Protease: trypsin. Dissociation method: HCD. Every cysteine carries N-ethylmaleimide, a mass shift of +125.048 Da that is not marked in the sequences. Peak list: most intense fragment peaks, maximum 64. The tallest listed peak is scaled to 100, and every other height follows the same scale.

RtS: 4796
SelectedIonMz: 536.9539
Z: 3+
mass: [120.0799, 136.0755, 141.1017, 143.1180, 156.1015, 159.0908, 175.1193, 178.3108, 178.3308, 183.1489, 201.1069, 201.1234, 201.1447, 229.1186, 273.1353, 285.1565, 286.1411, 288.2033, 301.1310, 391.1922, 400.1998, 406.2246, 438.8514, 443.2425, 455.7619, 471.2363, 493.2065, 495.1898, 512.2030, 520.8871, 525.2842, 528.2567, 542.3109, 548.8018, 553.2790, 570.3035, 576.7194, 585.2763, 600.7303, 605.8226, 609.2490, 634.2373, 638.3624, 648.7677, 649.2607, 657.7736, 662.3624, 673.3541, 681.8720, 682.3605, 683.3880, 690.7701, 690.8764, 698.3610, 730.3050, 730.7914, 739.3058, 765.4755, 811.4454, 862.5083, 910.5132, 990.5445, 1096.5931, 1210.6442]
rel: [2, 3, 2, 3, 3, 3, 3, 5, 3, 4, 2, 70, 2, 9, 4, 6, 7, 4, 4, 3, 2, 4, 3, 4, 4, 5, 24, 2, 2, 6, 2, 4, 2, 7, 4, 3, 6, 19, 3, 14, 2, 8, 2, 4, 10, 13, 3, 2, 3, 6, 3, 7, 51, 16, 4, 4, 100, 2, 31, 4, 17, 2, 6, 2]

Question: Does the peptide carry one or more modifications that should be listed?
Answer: No modifications to list.

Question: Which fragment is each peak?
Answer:
  175.1193 y1 +R
  391.1922 y3 +SE
  528.2567 y4 +H
  585.2763 y5 +G
  698.3610 y6 +L
  811.4454 y7 +I
  406.2246 y7++
  910.5132 y8 +V
  455.7619 y8++
  1096.5931 y9 +W
  548.8018 y9++
  1210.6442 y10 +N
  605.8226 y10++
  662.3624 y11++ +L
  690.8764 y12++ +G
  229.1186 b2 +DI
  286.1411 b3 +G
  681.8720 y12-H2O++
  682.3605 y12-NH3++
  201.1234 a2
  273.1353 NW-CO internal
  285.1565 GLN internal
  301.1310 NW internal
  400.1998 NWV internal
  471.2363 GLNW internal
  159.0908 imm. W

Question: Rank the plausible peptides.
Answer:
- DIGLNWVILGHSER	0.99